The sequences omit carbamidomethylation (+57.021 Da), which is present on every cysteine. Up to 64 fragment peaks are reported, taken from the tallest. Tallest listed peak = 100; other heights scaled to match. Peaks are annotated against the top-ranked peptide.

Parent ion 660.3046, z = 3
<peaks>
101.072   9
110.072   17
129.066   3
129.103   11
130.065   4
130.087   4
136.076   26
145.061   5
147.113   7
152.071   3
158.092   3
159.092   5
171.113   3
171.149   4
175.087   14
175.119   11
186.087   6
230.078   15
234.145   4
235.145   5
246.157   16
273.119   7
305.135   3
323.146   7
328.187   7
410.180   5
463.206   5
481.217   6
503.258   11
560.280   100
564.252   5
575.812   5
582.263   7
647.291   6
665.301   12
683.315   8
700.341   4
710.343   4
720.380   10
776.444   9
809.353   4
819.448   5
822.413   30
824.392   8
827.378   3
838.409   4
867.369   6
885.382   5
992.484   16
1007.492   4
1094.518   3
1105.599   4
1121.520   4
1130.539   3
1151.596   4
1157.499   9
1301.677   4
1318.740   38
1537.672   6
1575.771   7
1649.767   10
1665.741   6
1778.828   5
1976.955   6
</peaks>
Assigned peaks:
101.072 → imm. Q
158.092 → y1-NH3
175.119 → y1
230.078 → b2
710.343 → y6
824.392 → y7
992.484 → y9
Peptide call: DNVSEDKAQPANFESATR
Match probability: 90%
Modifications: none
Intensity explained: 11%
Bond coverage: 5 of 17
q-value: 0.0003
Order taken from the database: D1-N2, V3-Q9, P10-A11, F13-T17

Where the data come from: Sampled organism(s): Trypanosoma brucei. Sample details: material: cells; time: bloodstream form. Enzyme used for proteolysis: trypsin. Spectra were acquired on Q Exactive. Fragment m/z values are singly charged equivalents where a charge could be assigned, and as recorded otherwise.